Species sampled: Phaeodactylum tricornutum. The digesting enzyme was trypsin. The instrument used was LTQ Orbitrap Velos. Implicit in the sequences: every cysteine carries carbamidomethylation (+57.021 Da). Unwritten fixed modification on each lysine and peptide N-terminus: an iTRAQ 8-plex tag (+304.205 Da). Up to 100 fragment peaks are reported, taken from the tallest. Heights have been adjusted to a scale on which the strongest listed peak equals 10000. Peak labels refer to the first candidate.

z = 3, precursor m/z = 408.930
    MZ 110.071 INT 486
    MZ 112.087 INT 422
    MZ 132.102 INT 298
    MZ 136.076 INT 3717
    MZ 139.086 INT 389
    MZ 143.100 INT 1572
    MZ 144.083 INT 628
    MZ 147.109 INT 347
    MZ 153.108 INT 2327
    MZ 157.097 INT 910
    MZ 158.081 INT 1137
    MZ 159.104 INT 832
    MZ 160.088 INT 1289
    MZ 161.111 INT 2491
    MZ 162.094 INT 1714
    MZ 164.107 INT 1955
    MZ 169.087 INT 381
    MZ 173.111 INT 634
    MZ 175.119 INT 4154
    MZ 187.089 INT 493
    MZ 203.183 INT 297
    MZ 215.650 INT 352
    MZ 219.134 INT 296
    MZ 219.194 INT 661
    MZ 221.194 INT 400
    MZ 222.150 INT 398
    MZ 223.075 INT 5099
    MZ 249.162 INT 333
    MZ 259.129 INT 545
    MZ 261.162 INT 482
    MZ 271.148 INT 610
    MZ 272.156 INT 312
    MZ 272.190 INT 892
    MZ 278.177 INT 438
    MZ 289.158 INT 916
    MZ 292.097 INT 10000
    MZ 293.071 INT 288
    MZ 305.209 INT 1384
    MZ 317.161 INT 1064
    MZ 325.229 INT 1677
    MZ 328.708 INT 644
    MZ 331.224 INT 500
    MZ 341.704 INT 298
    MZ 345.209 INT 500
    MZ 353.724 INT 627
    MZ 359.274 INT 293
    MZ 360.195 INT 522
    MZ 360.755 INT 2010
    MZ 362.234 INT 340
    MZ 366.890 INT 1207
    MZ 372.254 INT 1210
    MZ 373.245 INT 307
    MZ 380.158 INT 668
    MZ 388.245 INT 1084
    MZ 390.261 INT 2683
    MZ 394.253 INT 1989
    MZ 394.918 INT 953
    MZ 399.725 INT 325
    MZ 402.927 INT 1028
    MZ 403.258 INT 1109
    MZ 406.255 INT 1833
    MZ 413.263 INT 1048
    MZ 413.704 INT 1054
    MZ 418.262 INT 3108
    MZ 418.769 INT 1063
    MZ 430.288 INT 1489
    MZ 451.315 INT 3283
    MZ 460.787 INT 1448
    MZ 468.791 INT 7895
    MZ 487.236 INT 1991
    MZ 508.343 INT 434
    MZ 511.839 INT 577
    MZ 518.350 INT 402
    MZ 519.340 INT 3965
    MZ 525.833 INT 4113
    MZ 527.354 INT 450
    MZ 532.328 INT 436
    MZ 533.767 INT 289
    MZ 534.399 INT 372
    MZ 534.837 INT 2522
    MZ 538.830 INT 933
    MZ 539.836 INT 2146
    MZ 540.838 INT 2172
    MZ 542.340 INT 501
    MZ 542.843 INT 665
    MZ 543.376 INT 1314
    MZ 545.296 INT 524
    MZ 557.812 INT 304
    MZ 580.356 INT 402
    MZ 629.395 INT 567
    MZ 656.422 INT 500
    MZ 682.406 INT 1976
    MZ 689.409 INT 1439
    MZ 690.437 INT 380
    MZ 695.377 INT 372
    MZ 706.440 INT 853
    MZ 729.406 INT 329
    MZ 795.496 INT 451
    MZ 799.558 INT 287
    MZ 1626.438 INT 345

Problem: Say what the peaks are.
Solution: 175.119 = y1+ | 331.224 = y2+ | 430.288 = y3+ | 215.650 = y3++ | 543.376 = y4+ | 272.190 = y4++ | 706.440 = y5+ | 353.724 = y5++ | 406.255 = b1+ | 519.340 = b2+ | 682.406 = b3+ | 795.496 = b4+ | 525.833 = b6++ | 413.263 = y3-NH3+ | 689.409 = y5-NH3+ | 345.209 = y5-NH3++ | 402.927 = prec-H2O+++ | 403.258 = prec-NH3+++ | 532.328 = internal YLVR | 112.087 = imm. R-NH3 | 136.076 = imm. Y

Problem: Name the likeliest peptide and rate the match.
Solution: {"TLYLVRR": "firm"}

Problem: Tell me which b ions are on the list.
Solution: b1, b2, b3, b4 and b6.